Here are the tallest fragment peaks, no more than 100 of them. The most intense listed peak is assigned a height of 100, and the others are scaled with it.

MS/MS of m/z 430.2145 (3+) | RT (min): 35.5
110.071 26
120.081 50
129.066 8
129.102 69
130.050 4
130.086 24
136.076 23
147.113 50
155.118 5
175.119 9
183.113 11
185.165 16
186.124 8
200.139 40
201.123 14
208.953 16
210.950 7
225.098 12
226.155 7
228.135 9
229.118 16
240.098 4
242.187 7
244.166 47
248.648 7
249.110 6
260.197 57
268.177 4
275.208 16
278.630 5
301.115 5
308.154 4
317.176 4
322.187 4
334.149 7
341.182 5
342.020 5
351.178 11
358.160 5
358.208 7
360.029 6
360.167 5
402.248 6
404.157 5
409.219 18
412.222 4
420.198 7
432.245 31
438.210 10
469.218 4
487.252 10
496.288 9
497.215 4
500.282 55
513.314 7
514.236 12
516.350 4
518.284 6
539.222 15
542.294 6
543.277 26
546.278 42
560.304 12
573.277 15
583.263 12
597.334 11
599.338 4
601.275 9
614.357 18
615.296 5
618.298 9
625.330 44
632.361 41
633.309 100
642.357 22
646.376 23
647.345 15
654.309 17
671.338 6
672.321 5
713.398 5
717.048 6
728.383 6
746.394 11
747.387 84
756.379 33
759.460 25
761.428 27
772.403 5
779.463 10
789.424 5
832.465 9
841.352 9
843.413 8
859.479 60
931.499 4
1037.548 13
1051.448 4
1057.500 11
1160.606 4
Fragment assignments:
ion	m/z
y1	147.113
y2	260.197
y4	432.245
y5	560.304
b3	351.178
b4	438.210
b5	601.275
y1-H2O	129.102
y1-NH3	130.086
y2-H2O	242.187
y5-H2O	542.294
y5-NH3	543.277
y6-NH3	671.338
y9-H2O	1057.500
b3-NH3	334.149
b4-H2O	420.198
b5-H2O	583.263
a2	186.124
a5	573.277
int. QGD	301.115
imm(H)	110.071
imm(Y)	136.076
Potential peptides:
1) NVHSYQQGDLK 0.99
Molecular formula: C55H85N17O19
Backbone bonds with an ion: 7 of 10
Observed mass: 1287.622 Da
Order not shown by the fragments: N1-H3, G8-D9

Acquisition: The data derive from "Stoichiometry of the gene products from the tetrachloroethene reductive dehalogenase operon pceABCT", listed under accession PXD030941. Proteolysis was carried out with trypsin. Instrument: Orbitrap Exploris 480.